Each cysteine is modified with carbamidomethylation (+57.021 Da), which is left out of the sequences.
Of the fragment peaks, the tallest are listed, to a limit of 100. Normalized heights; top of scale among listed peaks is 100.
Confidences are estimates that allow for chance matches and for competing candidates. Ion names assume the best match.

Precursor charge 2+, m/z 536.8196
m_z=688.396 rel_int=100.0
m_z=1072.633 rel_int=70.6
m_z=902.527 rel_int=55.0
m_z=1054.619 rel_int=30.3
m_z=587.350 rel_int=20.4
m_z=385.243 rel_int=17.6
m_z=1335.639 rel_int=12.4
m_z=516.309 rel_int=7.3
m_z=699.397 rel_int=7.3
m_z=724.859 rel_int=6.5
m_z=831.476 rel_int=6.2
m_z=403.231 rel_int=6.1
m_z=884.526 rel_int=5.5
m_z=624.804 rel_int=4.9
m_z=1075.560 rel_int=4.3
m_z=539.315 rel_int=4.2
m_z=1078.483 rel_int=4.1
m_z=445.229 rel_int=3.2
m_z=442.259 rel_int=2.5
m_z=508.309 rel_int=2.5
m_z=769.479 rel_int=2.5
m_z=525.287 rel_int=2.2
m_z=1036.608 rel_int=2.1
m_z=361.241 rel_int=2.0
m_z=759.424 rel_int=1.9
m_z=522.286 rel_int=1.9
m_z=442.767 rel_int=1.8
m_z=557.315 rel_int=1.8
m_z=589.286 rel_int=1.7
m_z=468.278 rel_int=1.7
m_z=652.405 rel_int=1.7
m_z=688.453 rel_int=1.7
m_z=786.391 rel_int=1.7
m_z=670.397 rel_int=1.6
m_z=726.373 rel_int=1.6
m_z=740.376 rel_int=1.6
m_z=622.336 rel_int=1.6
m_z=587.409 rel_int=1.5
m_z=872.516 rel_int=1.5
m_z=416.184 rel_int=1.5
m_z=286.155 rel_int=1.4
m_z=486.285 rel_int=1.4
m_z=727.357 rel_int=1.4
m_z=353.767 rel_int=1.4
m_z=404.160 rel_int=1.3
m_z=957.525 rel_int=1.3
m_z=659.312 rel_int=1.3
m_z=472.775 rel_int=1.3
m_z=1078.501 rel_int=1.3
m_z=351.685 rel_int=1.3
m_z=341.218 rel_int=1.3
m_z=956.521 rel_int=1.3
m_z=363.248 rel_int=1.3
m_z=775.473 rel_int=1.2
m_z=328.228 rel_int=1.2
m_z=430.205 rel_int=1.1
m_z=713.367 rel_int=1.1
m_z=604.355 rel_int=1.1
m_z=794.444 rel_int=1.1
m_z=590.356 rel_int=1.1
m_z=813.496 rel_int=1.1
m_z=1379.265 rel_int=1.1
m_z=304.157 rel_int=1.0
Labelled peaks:
- 304.16: y_2
- 403.23: y_3
- 516.31: y_4
- 587.35: y_5
- 688.40: y_6
- 902.53: y_7
- 508.31: y_8 2+
- 385.24: b_3
- 769.48: b_7
- 442.77: y_7-H2O 2+
- 468.28: b_4-H2O
- 539.32: b_5-H2O
- 652.41: b_6-H2O
- 1072.63: prec
Best candidate: GLK(+86.04)TALVER 0.90
Chemical formula: C47H85N13O15
Theoretical neutral mass: 1071.6288 Da
Bonds covered: 7 of 8
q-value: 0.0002
Source protein: Glycerol-3-phosphate dehydrogenase, mitochondrial (Gpd2, Q64521)
Protein positions: 92-100
Species: Mus musculus
Neutral mass: 1071.625 Da

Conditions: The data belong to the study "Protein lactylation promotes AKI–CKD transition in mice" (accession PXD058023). The biological source of the sample is Mus musculus. Protein digestion was performed with trypsin. The experiment used timsTOF Pro as its mass spectrometer. Fragment peaks have been charge-reduced to 1+ wherever their charge could be determined.